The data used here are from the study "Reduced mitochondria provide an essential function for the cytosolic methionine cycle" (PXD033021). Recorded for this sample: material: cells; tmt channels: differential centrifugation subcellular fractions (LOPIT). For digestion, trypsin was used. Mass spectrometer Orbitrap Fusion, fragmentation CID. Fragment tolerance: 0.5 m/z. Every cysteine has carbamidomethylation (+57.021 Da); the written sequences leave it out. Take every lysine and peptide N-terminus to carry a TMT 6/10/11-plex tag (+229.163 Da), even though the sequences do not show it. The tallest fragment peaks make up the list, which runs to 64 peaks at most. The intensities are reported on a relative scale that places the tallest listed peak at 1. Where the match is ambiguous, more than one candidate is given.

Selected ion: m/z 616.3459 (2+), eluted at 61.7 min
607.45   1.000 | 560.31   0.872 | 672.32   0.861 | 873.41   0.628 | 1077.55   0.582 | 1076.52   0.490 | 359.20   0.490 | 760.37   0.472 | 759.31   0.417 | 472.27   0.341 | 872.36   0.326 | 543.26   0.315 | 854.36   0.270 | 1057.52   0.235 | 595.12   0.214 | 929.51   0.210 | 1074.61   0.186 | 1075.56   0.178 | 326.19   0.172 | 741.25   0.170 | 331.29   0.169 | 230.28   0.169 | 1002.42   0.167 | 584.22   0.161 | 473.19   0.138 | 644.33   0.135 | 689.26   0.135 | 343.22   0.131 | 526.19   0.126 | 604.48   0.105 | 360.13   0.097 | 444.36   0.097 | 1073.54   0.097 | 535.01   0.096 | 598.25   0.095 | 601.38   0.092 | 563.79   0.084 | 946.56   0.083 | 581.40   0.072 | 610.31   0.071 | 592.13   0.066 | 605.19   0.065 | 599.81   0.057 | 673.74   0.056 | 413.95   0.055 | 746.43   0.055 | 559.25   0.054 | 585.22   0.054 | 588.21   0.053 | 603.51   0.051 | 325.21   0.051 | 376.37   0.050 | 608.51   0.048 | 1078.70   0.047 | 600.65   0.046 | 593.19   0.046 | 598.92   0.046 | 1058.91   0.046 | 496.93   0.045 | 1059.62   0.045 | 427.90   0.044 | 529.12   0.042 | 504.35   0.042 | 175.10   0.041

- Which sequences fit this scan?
  EIAESIGQR
Reliability: 0.99

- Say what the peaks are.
  175.10 y1, 360.13 y3, 473.19 y4, 560.31 y5, 689.26 y6, 760.37 y7, 873.41 y8, 359.20 b1, 472.27 b2, 543.26 b3, 672.32 b4, 759.31 b5, 872.36 b6, 929.51 b7, 1057.52 b8, 343.22 y3-NH3, 854.36 b6-H2O, 331.29 a1, 444.36 a2, 644.33 a4, 607.45 prec-H2O²⁺

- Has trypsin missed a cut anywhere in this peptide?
  Zero missed sites.